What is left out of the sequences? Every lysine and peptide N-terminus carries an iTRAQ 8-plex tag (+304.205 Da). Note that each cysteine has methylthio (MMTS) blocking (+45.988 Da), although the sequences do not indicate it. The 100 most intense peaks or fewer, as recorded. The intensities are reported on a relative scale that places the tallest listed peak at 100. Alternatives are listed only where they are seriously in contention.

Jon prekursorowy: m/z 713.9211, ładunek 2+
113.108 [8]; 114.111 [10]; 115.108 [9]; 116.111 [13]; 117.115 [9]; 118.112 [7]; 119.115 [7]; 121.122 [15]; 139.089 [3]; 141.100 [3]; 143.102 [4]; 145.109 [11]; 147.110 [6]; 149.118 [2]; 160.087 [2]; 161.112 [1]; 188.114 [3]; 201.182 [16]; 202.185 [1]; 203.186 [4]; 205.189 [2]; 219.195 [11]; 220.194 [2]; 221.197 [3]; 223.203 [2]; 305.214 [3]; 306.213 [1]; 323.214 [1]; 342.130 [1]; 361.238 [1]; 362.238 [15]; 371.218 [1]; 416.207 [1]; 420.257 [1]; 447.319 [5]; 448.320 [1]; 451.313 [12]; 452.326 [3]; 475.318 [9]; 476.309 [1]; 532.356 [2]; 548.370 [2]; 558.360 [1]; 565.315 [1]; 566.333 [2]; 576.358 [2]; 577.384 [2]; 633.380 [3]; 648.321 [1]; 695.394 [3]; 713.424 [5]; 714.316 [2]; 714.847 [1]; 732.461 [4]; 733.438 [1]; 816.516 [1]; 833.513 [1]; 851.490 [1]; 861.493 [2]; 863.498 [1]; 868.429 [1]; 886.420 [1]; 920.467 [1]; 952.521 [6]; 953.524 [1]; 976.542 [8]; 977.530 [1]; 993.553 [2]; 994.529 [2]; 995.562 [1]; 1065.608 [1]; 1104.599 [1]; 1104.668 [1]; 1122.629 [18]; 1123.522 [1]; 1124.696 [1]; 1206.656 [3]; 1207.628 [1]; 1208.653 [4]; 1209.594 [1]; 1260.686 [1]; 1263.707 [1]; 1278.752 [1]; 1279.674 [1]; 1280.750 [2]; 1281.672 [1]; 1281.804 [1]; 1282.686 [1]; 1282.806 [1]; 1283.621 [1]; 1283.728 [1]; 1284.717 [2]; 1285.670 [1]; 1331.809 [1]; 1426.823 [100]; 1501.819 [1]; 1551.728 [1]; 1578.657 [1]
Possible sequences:
#1 GITGVEDK | confident
Modifications: only the fixed ones
Molecular formula: C48[13C]14H107N15[15N]2O20
Precursor mass error: -0.9 ppm
Protein match: Transketolase (TKT, P29401)
Taxon: Homo sapiens
Neutral mass: 1425.828 Da
Fragment assignments: y1 at 451.313 | y3 at 695.394 | y5 at 851.490 | y6 at 952.521 | y7 at 1065.608 | b1 at 362.238 | b2 at 475.318 | b3 at 576.358 | b4 at 633.380 | b5 at 732.461 | b6 at 861.493 | b7 at 976.542 | b3-H2O at 558.360 | a2 at 447.319 | a3 at 548.370 | tag ion at 305.214 | tag reporter at 113.108 | tag reporter at 114.111 | tag reporter at 115.108 | tag reporter at 116.111 | tag reporter at 117.115 | tag reporter at 118.112 | tag reporter at 119.115 | tag reporter at 121.122 | a2 iso1 at 448.320 | y6 iso1 at 953.524

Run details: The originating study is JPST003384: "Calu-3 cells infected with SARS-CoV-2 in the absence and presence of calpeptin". Sample from Homo sapiens. Protease: trypsin. Spectra were acquired on TripleTOF 5600.